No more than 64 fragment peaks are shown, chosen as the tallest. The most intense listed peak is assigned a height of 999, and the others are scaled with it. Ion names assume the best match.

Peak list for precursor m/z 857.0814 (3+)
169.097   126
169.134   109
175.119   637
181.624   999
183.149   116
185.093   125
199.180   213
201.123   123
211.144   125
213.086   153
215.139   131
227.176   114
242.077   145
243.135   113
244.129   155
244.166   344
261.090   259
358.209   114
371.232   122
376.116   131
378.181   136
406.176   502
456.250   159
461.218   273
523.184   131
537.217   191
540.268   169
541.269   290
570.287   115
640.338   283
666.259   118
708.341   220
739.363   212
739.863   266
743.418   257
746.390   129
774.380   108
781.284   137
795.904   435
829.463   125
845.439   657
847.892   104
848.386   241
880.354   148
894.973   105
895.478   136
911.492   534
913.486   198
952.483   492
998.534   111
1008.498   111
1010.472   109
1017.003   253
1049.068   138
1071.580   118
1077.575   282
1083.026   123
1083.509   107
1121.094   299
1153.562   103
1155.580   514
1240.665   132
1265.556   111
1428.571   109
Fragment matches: [(244.166, "y2"), (358.209, "y3"), (376.116, "int. MED"), (378.181, "a3"), (406.176, "b3"), (523.184, "int. FMED"), (537.217, "b4"), (570.287, "y5"), (666.259, "b5"), (739.363, "y13^2"), (739.863, "y13^2 13C"), (781.284, "b6"), (795.904, "y14^2"), (845.439, "y15^2"), (880.354, "b7"), (894.973, "y16^2"), (895.478, "y16^2 13C"), (952.483, "y17^2"), (1008.498, "y18-NH3^2"), (1017.003, "y18^2"), (1155.580, "y10")]
Peptide call: [-17.0265]-QFFMEDVVLANHPNLFNPDNPK
Match confidence: 0.99
Alternatives: n/a
Mods: cyclisation to pyroglutamate on the N-terminus; Molecular formula: C118H169N29O34S; Monoisotopic mass: 2568.2107 Da; Precursor mass error: +4.5 ppm; Explained intensity: 38%; Bonds covered: 11 of 21; Protein match: Double-strand break repair protein (Mre11, G3HSN6); Taxon: Cricetulus griseus; Stretches of unproven order: Q1-F3, A10-H12, P13-N17, P18-D19, P21-K22

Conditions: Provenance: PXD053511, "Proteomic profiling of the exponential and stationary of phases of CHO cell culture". The sample was sourced from Cricetulus griseus. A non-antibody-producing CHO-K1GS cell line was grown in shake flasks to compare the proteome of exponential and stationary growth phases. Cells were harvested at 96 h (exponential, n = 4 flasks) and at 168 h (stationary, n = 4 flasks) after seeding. Recorded for this sample: strain: CHO-K1GS (non-antibody producing); material: cell pellet; medium: CD FortiCHO with 4 mM L-glutamine; treatment: cycloheximide before harvest; dose: 100 µg/ml for 5 min; time: 96 h (exponential phase). Cleaved with trypsin. Measured on Orbitrap Eclipse (HCD).